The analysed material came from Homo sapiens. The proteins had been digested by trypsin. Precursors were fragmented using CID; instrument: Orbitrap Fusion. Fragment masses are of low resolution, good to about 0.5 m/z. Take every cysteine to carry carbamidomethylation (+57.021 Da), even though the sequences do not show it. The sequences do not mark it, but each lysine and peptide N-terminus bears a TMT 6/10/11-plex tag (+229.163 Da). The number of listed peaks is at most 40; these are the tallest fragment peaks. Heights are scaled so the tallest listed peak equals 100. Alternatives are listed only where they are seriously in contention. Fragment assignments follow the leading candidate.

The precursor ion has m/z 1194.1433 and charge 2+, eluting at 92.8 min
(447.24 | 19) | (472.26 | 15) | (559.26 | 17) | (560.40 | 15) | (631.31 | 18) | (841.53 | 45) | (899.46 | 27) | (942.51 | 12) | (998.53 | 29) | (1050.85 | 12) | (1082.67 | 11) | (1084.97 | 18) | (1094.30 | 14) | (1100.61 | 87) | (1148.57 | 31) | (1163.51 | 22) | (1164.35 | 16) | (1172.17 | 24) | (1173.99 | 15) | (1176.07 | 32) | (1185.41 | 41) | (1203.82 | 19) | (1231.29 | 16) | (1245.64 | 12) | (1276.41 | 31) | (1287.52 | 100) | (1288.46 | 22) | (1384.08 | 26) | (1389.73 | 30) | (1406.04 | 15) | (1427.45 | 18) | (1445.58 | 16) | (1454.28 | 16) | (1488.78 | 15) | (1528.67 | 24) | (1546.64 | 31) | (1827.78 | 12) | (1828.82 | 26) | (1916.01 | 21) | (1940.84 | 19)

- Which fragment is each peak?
  447.24 y2, 631.31 y4, 841.53 y6, 942.51 y7, 1100.61 y9, 1389.73 y12, 1488.78 y13, 1828.82 y16, 1916.01 y17, 472.26 b3, 559.26 b4, 899.46 b7, 998.53 b8, 1287.52 b11, 1445.58 b13, 1546.64 b14, 1827.78 b17, 1940.84 b18, 1082.67 y9-H2O, 1528.67 b14-H2O, 1185.41 precursor-H2O^2+, 1288.46 b11 M+1

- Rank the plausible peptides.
  NGASPNEVSSDGTTPLAIAK (near certain)

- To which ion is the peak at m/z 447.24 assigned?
  Peak m/z 447.24 -> y2: the last 2 residues (AK), charge 1+.

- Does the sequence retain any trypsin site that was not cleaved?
  No.

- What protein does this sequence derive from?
  Ankyrin-1 (ANK1, P16157), residues 756 to 775.

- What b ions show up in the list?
  b3, b4, b7, b8, b11, b13, b14, b17 and b18.